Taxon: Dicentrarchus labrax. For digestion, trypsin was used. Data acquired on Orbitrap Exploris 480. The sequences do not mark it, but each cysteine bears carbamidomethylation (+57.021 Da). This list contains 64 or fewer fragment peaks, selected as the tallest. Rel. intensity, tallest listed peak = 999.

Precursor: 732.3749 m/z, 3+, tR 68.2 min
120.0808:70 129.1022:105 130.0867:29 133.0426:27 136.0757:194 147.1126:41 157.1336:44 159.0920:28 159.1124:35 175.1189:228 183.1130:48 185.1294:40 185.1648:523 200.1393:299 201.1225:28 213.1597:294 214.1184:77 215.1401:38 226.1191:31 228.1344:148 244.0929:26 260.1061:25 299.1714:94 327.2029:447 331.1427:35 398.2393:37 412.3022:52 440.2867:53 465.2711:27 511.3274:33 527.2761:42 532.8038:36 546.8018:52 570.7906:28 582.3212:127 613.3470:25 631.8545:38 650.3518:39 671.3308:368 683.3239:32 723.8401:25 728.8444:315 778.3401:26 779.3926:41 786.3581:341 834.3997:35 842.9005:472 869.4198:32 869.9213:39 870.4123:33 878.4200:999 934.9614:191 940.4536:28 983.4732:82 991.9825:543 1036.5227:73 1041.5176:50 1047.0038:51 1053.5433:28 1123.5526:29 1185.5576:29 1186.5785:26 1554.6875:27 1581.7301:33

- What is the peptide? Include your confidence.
  LVNIAIDDSNSPYYALRDR
Match confidence: 99%

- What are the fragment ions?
  y15++ = 878.42, y17++ = 991.98, a2 = 185.16, y14++ = 842.90, b3 = 327.20, y11++ = 671.33, y13++ = 786.36, y12++ = 728.84, internal-NI-CO = 200.14, b2 = 213.16, y1 = 175.12, Y immonium = 136.08, y16++ = 934.96, internal-NI = 228.13, internal-NIA = 299.17, y17-NH3++ = 983.47, internal-VN = 214.12, y8-NH3 = 1036.52, b4 = 440.29, y18++ = 1041.52, internal-IA-CO = 157.13, y8++ = 527.28, internal-IA = 185.13, y15-H2O++ 13C = 869.92, internal-VNIA = 398.24, b5 = 511.33, y15-H2O++ = 869.42, y9-NH3 = 1123.55, y9++ = 570.79, y8 = 1053.54, y13-NH3 = 1554.69, y5-NH3 = 613.35